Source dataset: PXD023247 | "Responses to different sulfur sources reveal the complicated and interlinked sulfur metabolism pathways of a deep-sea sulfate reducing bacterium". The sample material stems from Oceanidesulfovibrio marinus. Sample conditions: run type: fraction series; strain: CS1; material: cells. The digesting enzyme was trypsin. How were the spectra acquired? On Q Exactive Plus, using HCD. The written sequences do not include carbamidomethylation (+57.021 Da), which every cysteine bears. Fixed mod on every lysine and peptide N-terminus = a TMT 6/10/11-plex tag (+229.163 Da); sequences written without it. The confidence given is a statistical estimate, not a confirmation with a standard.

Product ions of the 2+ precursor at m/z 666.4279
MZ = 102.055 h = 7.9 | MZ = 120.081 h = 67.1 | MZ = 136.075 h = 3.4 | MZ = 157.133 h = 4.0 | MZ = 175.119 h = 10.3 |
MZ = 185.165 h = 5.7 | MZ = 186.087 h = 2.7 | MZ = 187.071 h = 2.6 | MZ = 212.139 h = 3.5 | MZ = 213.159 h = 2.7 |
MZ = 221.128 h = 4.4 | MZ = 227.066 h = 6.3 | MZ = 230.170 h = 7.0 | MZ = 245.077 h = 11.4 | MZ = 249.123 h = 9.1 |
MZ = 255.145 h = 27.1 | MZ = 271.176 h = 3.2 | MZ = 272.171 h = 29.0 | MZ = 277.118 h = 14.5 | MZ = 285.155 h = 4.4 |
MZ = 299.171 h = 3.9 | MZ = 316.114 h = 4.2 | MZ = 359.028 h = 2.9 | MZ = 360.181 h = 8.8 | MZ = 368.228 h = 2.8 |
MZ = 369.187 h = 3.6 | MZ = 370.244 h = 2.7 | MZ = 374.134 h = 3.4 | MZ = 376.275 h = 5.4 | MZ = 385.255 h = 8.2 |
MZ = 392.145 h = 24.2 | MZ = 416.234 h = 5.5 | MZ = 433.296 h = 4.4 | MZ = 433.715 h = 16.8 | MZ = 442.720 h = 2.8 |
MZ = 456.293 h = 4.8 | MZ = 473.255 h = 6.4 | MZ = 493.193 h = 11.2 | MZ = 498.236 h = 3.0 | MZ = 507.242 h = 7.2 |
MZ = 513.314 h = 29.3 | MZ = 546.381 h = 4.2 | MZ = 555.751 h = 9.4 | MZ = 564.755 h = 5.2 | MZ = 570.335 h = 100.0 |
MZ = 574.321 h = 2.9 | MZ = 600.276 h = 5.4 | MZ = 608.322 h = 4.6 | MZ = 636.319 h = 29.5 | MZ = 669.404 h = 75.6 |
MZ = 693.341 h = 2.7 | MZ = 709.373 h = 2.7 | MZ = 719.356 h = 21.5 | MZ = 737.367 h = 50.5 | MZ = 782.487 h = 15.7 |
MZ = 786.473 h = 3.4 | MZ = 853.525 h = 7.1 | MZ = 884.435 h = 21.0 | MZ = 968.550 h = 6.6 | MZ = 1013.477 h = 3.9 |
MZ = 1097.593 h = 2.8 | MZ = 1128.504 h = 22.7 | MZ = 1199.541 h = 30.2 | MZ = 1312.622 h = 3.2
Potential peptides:
1. MNVLVLGK [90%]
Modified residues: only the fixed ones | Explained intensity: 3% | Cleavages seen: 4 of 7 | Measured neutral mass: 1330.841 Da | Order taken from the database: M1-V3, L4-V5
What each peak is:
MZ = 102.055 h = 7.9 id = none | MZ = 120.081 h = 67.1 id = none | MZ = 136.075 h = 3.4 id = none | MZ = 157.133 h = 4.0 id = none | MZ = 175.119 h = 10.3 id = none |
MZ = 185.165 h = 5.7 id = none | MZ = 186.087 h = 2.7 id = none | MZ = 187.071 h = 2.6 id = none | MZ = 212.139 h = 3.5 id = none | MZ = 213.159 h = 2.7 id = none |
MZ = 221.128 h = 4.4 id = none | MZ = 227.066 h = 6.3 id = none | MZ = 230.170 h = 7.0 id = tag ion | MZ = 245.077 h = 11.4 id = none | MZ = 249.123 h = 9.1 id = none |
MZ = 255.145 h = 27.1 id = none | MZ = 271.176 h = 3.2 id = none | MZ = 272.171 h = 29.0 id = none | MZ = 277.118 h = 14.5 id = none | MZ = 285.155 h = 4.4 id = none |
MZ = 299.171 h = 3.9 id = none | MZ = 316.114 h = 4.2 id = none | MZ = 359.028 h = 2.9 id = none | MZ = 360.181 h = 8.8 id = none | MZ = 368.228 h = 2.8 id = none |
MZ = 369.187 h = 3.6 id = none | MZ = 370.244 h = 2.7 id = none | MZ = 374.134 h = 3.4 id = none | MZ = 376.275 h = 5.4 id = y1 | MZ = 385.255 h = 8.2 id = none |
MZ = 392.145 h = 24.2 id = none | MZ = 416.234 h = 5.5 id = none | MZ = 433.296 h = 4.4 id = y2 | MZ = 433.715 h = 16.8 id = none | MZ = 442.720 h = 2.8 id = none |
MZ = 456.293 h = 4.8 id = none | MZ = 473.255 h = 6.4 id = none | MZ = 493.193 h = 11.2 id = none | MZ = 498.236 h = 3.0 id = none | MZ = 507.242 h = 7.2 id = none |
MZ = 513.314 h = 29.3 id = none | MZ = 546.381 h = 4.2 id = y3 | MZ = 555.751 h = 9.4 id = none | MZ = 564.755 h = 5.2 id = none | MZ = 570.335 h = 100.0 id = none |
MZ = 574.321 h = 2.9 id = b3 | MZ = 600.276 h = 5.4 id = none | MZ = 608.322 h = 4.6 id = none | MZ = 636.319 h = 29.5 id = none | MZ = 669.404 h = 75.6 id = none |
MZ = 693.341 h = 2.7 id = none | MZ = 709.373 h = 2.7 id = none | MZ = 719.356 h = 21.5 id = none | MZ = 737.367 h = 50.5 id = none | MZ = 782.487 h = 15.7 id = none |
MZ = 786.473 h = 3.4 id = b5 | MZ = 853.525 h = 7.1 id = none | MZ = 884.435 h = 21.0 id = none | MZ = 968.550 h = 6.6 id = none | MZ = 1013.477 h = 3.9 id = none |
MZ = 1097.593 h = 2.8 id = none | MZ = 1128.504 h = 22.7 id = none | MZ = 1199.541 h = 30.2 id = none | MZ = 1312.622 h = 3.2 id = none